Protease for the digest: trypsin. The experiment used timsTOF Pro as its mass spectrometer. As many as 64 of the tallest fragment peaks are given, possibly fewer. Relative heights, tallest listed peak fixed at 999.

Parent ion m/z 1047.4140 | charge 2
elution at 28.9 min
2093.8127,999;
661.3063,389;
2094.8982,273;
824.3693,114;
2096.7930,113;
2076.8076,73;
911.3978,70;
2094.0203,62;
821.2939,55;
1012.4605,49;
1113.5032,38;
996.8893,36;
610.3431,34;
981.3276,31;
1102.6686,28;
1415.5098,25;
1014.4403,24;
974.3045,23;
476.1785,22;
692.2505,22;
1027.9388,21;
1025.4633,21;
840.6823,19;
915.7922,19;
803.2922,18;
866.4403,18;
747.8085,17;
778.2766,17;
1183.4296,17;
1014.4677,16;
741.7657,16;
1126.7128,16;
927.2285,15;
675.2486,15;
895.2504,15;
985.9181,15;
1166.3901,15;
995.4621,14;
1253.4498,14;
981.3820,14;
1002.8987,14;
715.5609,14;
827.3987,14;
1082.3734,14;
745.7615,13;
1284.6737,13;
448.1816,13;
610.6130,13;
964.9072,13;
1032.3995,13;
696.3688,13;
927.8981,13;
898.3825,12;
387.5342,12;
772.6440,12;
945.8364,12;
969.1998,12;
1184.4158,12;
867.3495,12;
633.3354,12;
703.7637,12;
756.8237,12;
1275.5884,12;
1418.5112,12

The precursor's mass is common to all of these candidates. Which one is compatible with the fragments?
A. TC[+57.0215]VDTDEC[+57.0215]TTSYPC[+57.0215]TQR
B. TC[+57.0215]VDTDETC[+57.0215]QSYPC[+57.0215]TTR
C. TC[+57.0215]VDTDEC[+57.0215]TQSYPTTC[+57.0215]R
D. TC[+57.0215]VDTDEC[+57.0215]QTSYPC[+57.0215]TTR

Candidate A, TC[+57.0215]VDTDEC[+57.0215]TTSYPC[+57.0215]TQR. Tally of matched b and y ions: 13 for A, 7 for B, 9 for C and 7 for D.

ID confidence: high
Peak labels:
* 448.18 = a4
* 476.18 = b4
* 661.31 = y5
* 692.25 = b6
* 803.29 = b7-H2O
* 821.29 = b7
* 824.37 = y6
* 867.35 = y14++
* 911.40 = y7
* 981.33 = b8
* 996.89 = y16++
* 1012.46 = y8
* 1082.37 = b9
* 1113.50 = y9
* 1183.43 = b10
* 1415.51 = b12-H2O
* 2093.81 = precursor